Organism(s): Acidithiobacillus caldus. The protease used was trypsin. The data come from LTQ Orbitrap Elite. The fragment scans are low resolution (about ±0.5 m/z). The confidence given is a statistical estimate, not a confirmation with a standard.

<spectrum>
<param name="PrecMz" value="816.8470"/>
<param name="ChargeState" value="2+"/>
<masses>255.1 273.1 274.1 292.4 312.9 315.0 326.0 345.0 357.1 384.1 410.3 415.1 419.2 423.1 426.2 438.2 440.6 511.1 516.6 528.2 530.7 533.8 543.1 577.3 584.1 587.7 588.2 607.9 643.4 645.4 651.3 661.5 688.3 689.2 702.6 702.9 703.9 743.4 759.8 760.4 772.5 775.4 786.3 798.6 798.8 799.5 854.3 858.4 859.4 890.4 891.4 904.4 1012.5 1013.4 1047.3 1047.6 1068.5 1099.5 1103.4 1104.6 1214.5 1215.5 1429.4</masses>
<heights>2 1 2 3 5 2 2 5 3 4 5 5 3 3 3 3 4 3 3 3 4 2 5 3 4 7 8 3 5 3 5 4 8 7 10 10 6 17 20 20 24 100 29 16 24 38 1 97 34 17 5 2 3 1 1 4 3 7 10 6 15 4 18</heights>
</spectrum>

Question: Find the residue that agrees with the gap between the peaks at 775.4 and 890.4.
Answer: Gap: 115.0 | Match: aspartate (D) | Residue mass: 115.0

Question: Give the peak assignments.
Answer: 255.1 is b3-H2O; 273.1 is b3; 419.2 is y4; 588.2 is y12(2+); 651.3 is b14(2+); 743.4 is b8; 759.8 is y16(2+); 775.4 is y8; 858.4 is b9; 859.4 is b9 13C; 890.4 is y9; 891.4 is y9 13C; 1012.5 is b11; 1013.4 is b11 13C; 1099.5 is b12; 1103.4 is y11; 1214.5 is b13; 1215.5 is b13 13C

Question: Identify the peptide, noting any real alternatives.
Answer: (+43.01)-AASGEAGRDPGSDSQGQ (prob. 0.90)

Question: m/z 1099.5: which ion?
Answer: The signal at m/z 1099.5 corresponds to b12, namely the first 12 residues (AASGEAGRDPGS), charge 1+.

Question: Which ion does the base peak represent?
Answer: The ion at m/z 775.4 is y8, corresponding to the last 8 residues (PGSDSQGQ), charge 1+.

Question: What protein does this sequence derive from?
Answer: Protein GrpE (grpE, A0A1E7YX74), residues 176 to 192.

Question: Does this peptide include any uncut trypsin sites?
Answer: Missed cleavages: 1; C-terminal to R8.